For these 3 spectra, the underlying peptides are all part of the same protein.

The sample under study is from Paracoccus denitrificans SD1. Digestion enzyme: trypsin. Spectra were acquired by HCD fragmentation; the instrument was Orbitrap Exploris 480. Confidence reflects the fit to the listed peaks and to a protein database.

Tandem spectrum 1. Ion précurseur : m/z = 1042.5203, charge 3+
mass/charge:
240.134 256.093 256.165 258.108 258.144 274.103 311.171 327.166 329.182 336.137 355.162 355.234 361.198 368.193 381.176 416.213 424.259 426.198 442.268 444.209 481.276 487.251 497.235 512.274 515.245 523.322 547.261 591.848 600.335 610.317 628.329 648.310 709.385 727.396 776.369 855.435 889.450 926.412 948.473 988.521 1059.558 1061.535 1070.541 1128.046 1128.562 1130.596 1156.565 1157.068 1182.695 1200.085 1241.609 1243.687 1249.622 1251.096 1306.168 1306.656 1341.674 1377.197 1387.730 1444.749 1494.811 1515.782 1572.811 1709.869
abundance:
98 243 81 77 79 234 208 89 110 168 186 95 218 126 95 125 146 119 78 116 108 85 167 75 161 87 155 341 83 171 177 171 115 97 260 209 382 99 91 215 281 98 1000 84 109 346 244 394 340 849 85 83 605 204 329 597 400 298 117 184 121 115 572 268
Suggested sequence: GESVAALVSGDPFWHGAGGSIAAVLQTGEWR (99%)
What each peak is:
1070.541,y20++
1200.085,y23++
1249.622,y24++
1572.811,y16
1341.674,y26++
1157.068,y22++ isotope
889.450,y7
1130.596,y10
1306.168,y25++
1377.197,y27++
1059.558,y9
1709.869,y17
776.369,y6
1156.565,y22++
256.093,b3-H2O
274.103,b3
361.198,y2
988.521,y8
855.435,y17++
355.162,b4-H2O
1444.749,y14
628.329,b7
648.310,y5
610.317,b7-H2O
497.235,b6-H2O
515.245,b6
547.261,y4
416.213,a5
426.198,b5-H2O
1387.730,y13
444.209,b5
709.385,b8-H2O
1515.782,y15
329.182,int(SVAA)
1061.535,y20-H2O++
240.134,int(SVA-H2O)
727.396,b8
355.234,int(VAAL)
948.473,y18++
487.251,a6
1128.046,y21++
1243.687,y11
600.335,a7
256.165,int(AAL)
258.144,int(SVA)
442.268,int(VLQT)

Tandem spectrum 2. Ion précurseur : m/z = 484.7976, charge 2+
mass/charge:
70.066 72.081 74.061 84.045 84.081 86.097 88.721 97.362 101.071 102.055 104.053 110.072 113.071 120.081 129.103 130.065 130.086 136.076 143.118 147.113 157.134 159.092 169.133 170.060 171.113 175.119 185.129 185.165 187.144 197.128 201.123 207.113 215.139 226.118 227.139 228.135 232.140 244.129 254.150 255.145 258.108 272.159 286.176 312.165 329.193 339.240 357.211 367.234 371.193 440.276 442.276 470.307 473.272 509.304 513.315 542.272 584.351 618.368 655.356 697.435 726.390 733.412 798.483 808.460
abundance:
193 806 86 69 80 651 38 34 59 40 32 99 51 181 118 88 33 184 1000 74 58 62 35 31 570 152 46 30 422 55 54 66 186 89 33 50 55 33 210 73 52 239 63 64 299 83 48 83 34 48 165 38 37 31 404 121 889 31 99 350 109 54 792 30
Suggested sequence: AVTLAALGPR (99%)
What each peak is:
143.118,a2
584.351,y6
72.081,immonium V
798.483,y8
86.097,immonium L/I
171.113,b2
187.144,int(TL-CO)
513.315,y5
329.193,y3
272.159,b3
254.150,b3-H2O
70.066,immonium P
215.139,int(TL)
442.276,y4
175.119,y1
74.061,immonium T
367.234,b4-H2O
255.145,y2-NH3
312.165,y3-NH3
286.176,int(TLA)
157.134,int(LA-CO)
197.128,int(TL-H2O)
201.123,int(VT)
440.276,y9-H2O++
357.211,int(TLAA)
185.129,int(LA)
509.304,b6-H2O

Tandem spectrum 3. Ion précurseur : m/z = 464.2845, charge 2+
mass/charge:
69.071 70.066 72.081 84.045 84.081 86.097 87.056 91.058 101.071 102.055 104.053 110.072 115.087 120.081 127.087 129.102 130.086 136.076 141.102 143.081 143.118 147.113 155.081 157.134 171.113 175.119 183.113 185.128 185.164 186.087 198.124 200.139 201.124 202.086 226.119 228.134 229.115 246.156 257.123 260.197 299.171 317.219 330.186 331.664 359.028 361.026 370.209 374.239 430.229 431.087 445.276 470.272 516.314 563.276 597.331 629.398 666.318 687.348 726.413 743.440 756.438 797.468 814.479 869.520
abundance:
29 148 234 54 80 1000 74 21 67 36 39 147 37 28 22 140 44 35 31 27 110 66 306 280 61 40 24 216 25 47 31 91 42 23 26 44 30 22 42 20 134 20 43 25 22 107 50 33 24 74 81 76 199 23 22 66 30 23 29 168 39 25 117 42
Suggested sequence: IANIAANIK (99%)
What each peak is:
86.097,immonium L/I
157.134,a2
185.128,b2
516.314,y5
743.440,y7
129.102,y1-H2O
299.171,b3
814.479,y8
200.139,int(NI-CO)
445.276,y4
84.081,immonium K-NH3
87.056,immonium N
629.398,y6
147.113,y1
370.209,int(ANIA)
186.087,int(AN)
130.086,y1-NH3
228.134,int(NI)
257.123,int(AAN)
115.087,int(AA-CO)
374.239,y3
726.413,y7-NH3
143.081,int(AA)
260.197,y2

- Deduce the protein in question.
  Precorrin-6y C5,15-methyltransferase (Decarboxylating), CbiE subunit (Pden_2538, A1B531).

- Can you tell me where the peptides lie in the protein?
  GESVAALVSGDPFWHGAGGSIAAVLQTGEWR (67-97), AVTLAALGPR (237-246), IANIAANIK (282-290).

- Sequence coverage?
  Residues covered: 50; residues in the protein: 390; coverage: 13%.